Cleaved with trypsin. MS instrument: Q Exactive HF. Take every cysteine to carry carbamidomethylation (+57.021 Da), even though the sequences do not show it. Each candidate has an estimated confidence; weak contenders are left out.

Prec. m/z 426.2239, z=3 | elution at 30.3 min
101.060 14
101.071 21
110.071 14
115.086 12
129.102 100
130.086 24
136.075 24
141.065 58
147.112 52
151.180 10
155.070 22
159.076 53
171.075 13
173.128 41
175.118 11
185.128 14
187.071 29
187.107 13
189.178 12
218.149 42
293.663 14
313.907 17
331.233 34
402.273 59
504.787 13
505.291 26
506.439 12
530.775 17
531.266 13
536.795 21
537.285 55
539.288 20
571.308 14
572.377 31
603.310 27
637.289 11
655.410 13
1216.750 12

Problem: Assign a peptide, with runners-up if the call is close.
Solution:
1. ADQDKM[Oxidation]GIALAK | 99%

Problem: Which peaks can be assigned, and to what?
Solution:
- 101.07: Q immonium
- 129.10: y1-H2O
- 130.09: y1-NH3
- 147.11: y1
- 159.08: a2
- 185.13: internal IA
- 187.07: b2
- 218.15: y2
- 331.23: y3
- 402.27: y4
- 536.80: y10-H2O^2
- 537.29: y10-NH3^2
- 571.31: y11-CH4SO^2
- 572.38: y6
- 603.31: y11^2
- 655.41: y7-CH4SO